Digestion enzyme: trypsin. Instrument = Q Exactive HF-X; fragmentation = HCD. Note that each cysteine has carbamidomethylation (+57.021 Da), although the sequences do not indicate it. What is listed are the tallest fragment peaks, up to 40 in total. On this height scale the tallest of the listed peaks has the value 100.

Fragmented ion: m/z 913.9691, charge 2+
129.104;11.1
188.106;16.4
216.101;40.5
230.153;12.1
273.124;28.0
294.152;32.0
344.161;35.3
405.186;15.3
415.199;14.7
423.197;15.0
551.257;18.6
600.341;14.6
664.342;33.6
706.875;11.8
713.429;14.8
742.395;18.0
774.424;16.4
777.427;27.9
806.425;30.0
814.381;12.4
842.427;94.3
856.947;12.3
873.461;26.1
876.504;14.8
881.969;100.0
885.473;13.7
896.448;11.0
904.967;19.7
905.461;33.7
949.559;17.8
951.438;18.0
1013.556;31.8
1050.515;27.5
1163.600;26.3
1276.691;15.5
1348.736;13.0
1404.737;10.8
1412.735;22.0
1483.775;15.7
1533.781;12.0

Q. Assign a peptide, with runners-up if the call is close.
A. NTGAAGENVHVILQEM[Oxidation]K [99%]

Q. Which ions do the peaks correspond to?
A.
- y2 +M[Oxidation]K, 294.15
- y3 +E, 423.20
- y4 +Q, 551.26
- y5 +L, 664.34
- y6 +I, 777.43
- y7 +V, 876.50
- y8 +H, 1013.56
- y12, 1412.74
- y12²⁺, 706.88
- y13 +A, 1483.78
- y13²⁺, 742.40
- y15²⁺ +GA, 806.43
- y16²⁺ +T, 856.95
- b2 +NT, 216.10
- b3 +G, 273.12
- b4 +A, 344.16
- b5 +A, 415.20
- b9, 814.38
- b10 +H, 951.44
- b11 +V, 1050.52
- b12 +I, 1163.60
- b13 +L, 1276.69
- b14 +Q, 1404.74
- b15 +E, 1533.78
- y1-H2O, 129.10
- y2-CH4SO, 230.15
- y3-H2O, 405.19
- y5-CH4SO, 600.34
- y6-CH4SO, 713.43
- y8-CH4SO, 949.56
- y12-CH4SO, 1348.74
- y15-CH4SO²⁺, 774.42
- a2, 188.11
- p-CH4SO²⁺, 881.97
- p-H2O²⁺, 904.97
- p-NH3²⁺, 905.46

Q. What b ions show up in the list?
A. b2, b3, b4, b5, b9, b10, b11, b12, b13, b14 and b15.

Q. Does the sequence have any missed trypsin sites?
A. No.

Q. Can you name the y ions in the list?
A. y2, y3, y4, y5, y6, y7, y8, y12, y13, y15 and y16.

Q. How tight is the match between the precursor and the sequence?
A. A theoretical m/z of 913.9569 puts the error at +13.3 ppm.